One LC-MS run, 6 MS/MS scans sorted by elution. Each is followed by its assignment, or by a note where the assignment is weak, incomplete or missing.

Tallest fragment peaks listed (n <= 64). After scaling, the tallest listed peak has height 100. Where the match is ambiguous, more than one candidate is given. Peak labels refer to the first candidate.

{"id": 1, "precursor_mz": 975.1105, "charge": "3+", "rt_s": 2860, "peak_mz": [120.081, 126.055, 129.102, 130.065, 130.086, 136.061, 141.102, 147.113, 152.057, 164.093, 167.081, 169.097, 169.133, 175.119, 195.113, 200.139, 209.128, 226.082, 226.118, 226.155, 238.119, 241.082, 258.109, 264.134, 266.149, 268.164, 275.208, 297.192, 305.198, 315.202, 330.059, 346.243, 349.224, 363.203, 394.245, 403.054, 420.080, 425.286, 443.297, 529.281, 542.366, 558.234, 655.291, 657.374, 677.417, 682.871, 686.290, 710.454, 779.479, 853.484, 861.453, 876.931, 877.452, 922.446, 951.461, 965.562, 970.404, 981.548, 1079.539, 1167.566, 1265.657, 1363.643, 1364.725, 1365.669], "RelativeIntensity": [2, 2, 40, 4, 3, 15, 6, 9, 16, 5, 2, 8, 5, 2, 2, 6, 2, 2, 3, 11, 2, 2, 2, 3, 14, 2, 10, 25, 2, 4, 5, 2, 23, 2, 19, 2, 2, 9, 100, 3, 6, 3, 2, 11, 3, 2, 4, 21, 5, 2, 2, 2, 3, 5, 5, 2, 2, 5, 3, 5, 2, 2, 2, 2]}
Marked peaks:
y1 147.113
y2 275.208
y3 346.243
y4 443.297
y5 542.366
y7 710.454
y8 877.452
y12 1365.669
b2 226.155
b4 394.245
b9 951.461
b10 1079.539
y1-H2O 129.102
y1-NH3 130.086
y4-H2O 425.286
y8-H3PO4 779.479
y9-H3PO4 965.562
y13-H3PO4 1364.725
y13-H3PO4^2 682.871
b2-NH3 209.128
b3-H2O 305.198
b7-H3PO4 657.374
b9-H3PO4 853.484
b10-H3PO4 981.548
b13-H3PO4 1363.643
int PA-CO 141.102
int PA 169.097
int PP 195.113
int AK 200.139
int PPA 266.149
int PAV 268.164
int PAK 297.192
int PPAP 363.203
int PPS(ph)PV 558.234
int PPS(ph)PVQ 686.290
Proposed peptides:
1. KPPAPPS(ph)PVQSQS(ph)PSTNWS(ph)PAVPAKK [75%]
2. KPPAPPS(ph)PVQS(ph)QSPSTNWS(ph)PAVPAKK [20%]
Protein match: Serine/arginine repetitive matrix protein 1 (Srrm1, Q52KI8) | Neutral mass: 2922.310 Da

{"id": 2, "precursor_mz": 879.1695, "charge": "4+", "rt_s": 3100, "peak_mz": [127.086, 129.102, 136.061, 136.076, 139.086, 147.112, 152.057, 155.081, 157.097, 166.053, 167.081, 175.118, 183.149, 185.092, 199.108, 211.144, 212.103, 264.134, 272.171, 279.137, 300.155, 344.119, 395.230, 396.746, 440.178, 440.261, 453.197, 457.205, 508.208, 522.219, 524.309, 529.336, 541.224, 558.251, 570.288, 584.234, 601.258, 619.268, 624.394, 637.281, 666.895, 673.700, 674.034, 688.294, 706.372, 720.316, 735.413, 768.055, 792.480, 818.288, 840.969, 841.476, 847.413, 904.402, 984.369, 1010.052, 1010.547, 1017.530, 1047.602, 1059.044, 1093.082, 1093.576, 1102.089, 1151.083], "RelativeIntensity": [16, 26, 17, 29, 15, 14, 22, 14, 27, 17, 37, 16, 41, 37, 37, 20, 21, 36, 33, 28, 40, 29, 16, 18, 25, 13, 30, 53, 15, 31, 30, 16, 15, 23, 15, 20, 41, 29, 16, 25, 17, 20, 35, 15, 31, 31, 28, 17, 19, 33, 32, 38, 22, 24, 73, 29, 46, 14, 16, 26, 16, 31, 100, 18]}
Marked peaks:
y1 175.118
y2 272.171
y5 624.394
y7 792.480
y7^2 396.746
y8^2 440.261
y10 1047.602
y10^2 524.309
y13^2 666.895
y14^2 735.413
y16^2 840.969
y20^2 1059.044
y20^3 706.372
y22^2 1151.083
b2 199.108
b7 818.288
y20-H3PO4^2 1010.052
y22-H3PO4^2 1102.089
b7-H3PO4 720.316
b9-H3PO4 904.402
b9-H2O 984.369
int PSPL 395.230
int PPEE 453.197
int PPEEPS 637.281
y16^2+i 841.476
y20-H3PO4^2+i 1010.547
Proposed peptides:
1. TPS(ph)PPEEPSPLPSPTAS(ph)PNHTLAPASPAPVRPR at M+1 [65%]
2. TPSPPEEPS(ph)PLPSPTAS(ph)PNHTLAPASPAPVRPR at M+1 [10%]
3. TPS(ph)PPEEPSPLPSPT(ph)ASPNHTLAPASPAPVRPR at M+1 [5%]
Neutral mass: 3512.649 Da (M+1 peak)

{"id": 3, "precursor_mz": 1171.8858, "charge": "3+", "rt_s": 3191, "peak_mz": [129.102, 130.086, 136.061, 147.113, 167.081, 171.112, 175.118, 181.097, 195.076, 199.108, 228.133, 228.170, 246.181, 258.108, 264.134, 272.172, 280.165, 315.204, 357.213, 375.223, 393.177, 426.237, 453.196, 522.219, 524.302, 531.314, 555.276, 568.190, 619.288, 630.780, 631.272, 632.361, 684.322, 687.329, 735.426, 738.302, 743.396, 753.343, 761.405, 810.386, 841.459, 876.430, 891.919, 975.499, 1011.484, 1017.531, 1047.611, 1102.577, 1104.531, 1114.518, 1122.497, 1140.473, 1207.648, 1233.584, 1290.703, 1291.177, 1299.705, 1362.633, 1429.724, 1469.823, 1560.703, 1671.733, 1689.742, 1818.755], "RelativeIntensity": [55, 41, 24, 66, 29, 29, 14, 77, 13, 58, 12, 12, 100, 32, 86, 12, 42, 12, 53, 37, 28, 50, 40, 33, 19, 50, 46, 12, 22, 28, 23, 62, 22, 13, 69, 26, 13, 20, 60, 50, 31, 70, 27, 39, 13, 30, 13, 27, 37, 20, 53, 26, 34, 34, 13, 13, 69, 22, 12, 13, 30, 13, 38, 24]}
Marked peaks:
y1 175.118
y2 272.172
y10 1047.611
y10^2 524.302
y14 1469.823
y14^2 735.426
y16^2 841.459
b2 199.108
y22-H3PO4^2 1102.577
y24-H3PO4^2 1207.648
b2-H2O 181.097
b24-H3PO4^2 1233.584
a2 171.112
Proposed peptides:
1. TPSPPEEPS(ph)PLPS(ph)PTASPN(deam)HTLAPASPAPVRPR [70%]
Neutral mass: 3512.636 Da

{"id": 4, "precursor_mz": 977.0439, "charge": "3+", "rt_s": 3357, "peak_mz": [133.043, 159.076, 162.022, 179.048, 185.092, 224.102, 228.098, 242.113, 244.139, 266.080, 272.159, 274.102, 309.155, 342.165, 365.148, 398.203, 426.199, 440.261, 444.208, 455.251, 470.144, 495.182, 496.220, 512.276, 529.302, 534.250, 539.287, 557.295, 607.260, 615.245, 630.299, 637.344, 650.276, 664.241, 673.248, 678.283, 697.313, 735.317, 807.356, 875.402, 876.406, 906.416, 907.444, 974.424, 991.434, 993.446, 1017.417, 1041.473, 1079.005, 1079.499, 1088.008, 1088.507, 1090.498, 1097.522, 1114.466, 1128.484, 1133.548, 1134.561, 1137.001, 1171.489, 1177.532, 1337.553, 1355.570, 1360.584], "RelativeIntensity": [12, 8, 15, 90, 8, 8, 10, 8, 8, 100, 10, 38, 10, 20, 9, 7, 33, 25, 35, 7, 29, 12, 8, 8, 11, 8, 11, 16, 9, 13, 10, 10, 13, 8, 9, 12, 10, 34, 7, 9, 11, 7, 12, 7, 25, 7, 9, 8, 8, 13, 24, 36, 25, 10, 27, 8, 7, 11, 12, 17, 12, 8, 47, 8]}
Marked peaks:
y1 179.048
y2 266.080
y3 365.148
y9 1017.417
y10 1114.466
y11 1171.489
y13 1355.570
y13^2 678.283
y13-H2O 1337.553
b4-H3PO4 440.261
b5-H3PO4 607.260
b6-H3PO4 735.317
b8-H3PO4^2 495.182
int PSG-H2O 224.102
int PSG 242.113
int GTL 272.159
int ESG 274.102
int GPPG 309.155
immonium C(cam) 133.043
Proposed peptides:
1. S(ph)RTLS(ph)QS(ph)SESGTLPSGPPGHTMEVSC(cam) [20%]
2. SRT(ph)LS(ph)QS(ph)SESGTLPSGPPGHTMEVSC(cam) [15%]
3. S(ph)RTLS(ph)QSS(ph)ESGTLPSGPPGHTMEVSC(cam) [15%]
4. SRT(ph)LS(ph)QSS(ph)ESGTLPSGPPGHTMEVSC(cam) [10%]
Neutral mass: 2928.110 Da

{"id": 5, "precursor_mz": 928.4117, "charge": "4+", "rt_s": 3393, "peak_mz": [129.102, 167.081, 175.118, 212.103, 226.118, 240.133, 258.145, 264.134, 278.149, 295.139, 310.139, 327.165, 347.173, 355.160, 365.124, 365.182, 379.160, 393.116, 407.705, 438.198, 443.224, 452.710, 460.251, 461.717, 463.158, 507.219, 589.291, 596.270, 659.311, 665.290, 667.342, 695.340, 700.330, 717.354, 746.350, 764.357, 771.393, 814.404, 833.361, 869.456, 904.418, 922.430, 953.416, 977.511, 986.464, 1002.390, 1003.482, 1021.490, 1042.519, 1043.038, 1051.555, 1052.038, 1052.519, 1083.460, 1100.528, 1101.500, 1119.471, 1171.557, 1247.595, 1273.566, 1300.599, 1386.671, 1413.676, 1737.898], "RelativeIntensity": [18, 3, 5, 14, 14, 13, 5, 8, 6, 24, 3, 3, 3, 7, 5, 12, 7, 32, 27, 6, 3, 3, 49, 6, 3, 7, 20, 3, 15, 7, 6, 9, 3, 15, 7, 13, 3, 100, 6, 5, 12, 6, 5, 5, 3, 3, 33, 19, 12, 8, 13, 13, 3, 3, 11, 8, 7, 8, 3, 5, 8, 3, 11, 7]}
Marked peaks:
y1 175.118
y4 460.251
y5 589.291
y6 717.354
y7 814.404
y7^2 407.705
y9 1042.519
y10 1171.557
y11 1300.599
y12 1413.676
y13^2 771.393
y15 1737.898
y15^2 869.456
y17^2 1003.482
y19^2 1100.528
b2 258.145
b10 1119.471
y4-NH3 443.224
y6-NH3 700.330
y22-H3PO4^2 1247.595
b2-H2O 240.133
b3-H3PO4 327.165
b7-H3PO4 764.357
b9-H3PO4 922.430
b9-H2O 1002.390
b9-H3PO4^2 461.717
b10-H3PO4 1021.490
int PN 212.103
int PQ 226.118
int PPD 310.139
int PQE 355.160
int PNT(ph) 393.116
int PPDQ 438.198
int T(ph)PPS 463.158
int PPDQSA 596.270
Proposed peptides:
1. EKS(ph)PPDQSAVPNT(ph)PPST(ph)PVKLEEDLPQEPTSR [55%]
2. EKS(ph)PPDQSAVPNT(ph)PPS(ph)TPVKLEEDLPQEPTSR [35%]
3. EKSPPDQS(ph)AVPNT(ph)PPST(ph)PVKLEEDLPQEPTSR [5%]
Protein match: Alpha-adducin (Add1, Q9QYC0) | Neutral mass: 3709.618 Da

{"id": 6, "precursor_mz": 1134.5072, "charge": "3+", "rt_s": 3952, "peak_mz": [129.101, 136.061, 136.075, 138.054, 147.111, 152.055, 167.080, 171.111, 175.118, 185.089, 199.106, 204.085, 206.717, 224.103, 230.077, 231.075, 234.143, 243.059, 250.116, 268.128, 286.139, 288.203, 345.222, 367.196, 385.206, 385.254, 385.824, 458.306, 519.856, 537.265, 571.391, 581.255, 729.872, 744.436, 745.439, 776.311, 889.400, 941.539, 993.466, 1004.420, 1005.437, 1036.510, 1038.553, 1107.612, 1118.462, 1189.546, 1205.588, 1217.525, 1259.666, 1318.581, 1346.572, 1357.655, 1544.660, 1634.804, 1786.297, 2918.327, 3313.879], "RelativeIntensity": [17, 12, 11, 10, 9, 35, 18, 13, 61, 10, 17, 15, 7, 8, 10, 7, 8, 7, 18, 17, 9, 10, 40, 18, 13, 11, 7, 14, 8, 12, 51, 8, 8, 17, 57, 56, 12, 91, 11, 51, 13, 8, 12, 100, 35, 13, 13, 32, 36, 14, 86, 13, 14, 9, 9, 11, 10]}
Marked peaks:
y1 175.118
y2 288.203
y3 345.222
y4 458.306
y5 571.391
y9 941.539
y11 1205.588
b7 776.311
b8 889.400
b9 1004.420
b11 1118.462
b12 1217.525
b13 1346.572
y11-H3PO4 1107.612
a13 1318.581
int PS-H2O 167.080
int LG 171.111
int PS 185.089
int TP 199.106
int ND 230.077
int IN(deam)G 286.139
int PSTV 385.206
Proposed peptides:
1. RDTSSNDIN(deam)GGVEPT(ph)PSTVSTPS(ph)PSADLLGLR [90%]
Monoisotopic mass: 3400.5073 Da | Bond coverage: 13 of 31 | Protein match: AP-2 complex subunit alpha-1 (Ap2a1, P17426) | Neutral mass: 3400.500 Da

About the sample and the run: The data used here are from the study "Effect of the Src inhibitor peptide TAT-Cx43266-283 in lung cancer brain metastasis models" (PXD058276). The sample is from Mus musculus. Sample details: extract: phosphopeptides (titanium dioxide enrichment). Proteins were proteolysed with trypsin. MS used: Q Exactive.